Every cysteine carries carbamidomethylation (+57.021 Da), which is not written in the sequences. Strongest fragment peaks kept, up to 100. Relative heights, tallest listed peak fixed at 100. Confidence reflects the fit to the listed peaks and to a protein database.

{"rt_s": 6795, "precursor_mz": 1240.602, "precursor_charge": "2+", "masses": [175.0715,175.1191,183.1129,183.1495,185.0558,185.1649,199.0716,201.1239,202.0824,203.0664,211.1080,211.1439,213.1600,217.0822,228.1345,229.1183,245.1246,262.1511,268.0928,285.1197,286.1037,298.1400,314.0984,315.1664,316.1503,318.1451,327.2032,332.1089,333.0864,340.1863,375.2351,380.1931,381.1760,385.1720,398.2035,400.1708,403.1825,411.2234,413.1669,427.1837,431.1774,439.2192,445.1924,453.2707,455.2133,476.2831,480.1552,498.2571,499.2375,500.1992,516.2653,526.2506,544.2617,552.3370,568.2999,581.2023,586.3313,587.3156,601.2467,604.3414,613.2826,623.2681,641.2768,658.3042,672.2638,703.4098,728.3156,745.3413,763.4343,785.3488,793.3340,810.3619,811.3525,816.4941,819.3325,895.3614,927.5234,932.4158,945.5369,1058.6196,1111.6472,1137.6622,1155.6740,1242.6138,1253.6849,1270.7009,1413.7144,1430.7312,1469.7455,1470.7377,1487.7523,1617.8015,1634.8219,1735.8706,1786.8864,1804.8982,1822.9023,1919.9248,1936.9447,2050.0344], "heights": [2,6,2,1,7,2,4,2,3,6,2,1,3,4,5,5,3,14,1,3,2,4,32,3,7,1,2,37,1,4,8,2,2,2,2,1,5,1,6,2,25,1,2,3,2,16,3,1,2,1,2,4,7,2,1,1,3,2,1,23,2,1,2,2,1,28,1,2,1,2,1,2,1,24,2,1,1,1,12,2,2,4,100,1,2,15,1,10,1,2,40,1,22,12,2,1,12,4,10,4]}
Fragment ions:
175.12	y1
262.15	y2
375.24	y3
476.28	y4
604.34	y5
703.41	y6
816.49	y7
945.54	y8
1058.62	y9
1155.67	y10
1270.70	y11
1430.73	y12
1487.75	y13
1634.82	y14
1735.87	y15
1822.90	y16
1936.94	y17
2050.03	y18
203.07	b2
332.11	b3
431.18	b4
544.26	b5
658.30	b6
745.34	b7
245.12	y2-NH3
586.33	y5-H2O
587.32	y5-NH3
927.52	y8-H2O
1137.66	y10-H2O
1253.68	y11-NH3
1413.71	y12-NH3
1469.75	y13-H2O
1470.74	y13-NH3
1617.80	y14-NH3
1804.90	y16-H2O
1919.92	y17-NH3
185.06	b2-H2O
314.10	b3-H2O
413.17	b4-H2O
526.25	b5-H2O
641.28	b6-NH3
728.32	b7-NH3
175.07	a2
403.18	a4
516.27	a5
183.11	internal-IS-H2O
183.15	internal-PL-CO
185.16	internal-VL-CO
199.07	internal-SE-H2O
201.12	internal-IS
202.08	internal-NS
211.11	internal-EV-H2O
211.14	internal-PL
213.16	internal-VL
217.08	internal-SE
228.13	internal-LN
229.12	internal-EV
298.14	internal-SEV-H2O
315.17	internal-LNS
316.15	internal-SEV
327.20	internal-VLN
333.09	internal-GCD
340.19	internal-PLE
453.27	internal-PLEI
455.21	internal-DPLE
480.16	internal-FGCD
552.34	internal-PLEIV
Putative peptide: DSEVLNSTFGCDPLEIVQTISR 99%
PTMs: only the fixed ones
Calculated mass: 2479.1901 Da
Bond coverage: 20 of 21

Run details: Species sampled: Staphylococcus aureus. Sample details: strain: SA191REV (sequence type 239); material: cells; medium: LB. The protein sample was treated with trypsin for digestion. Analysis was carried out on Q Exactive HF.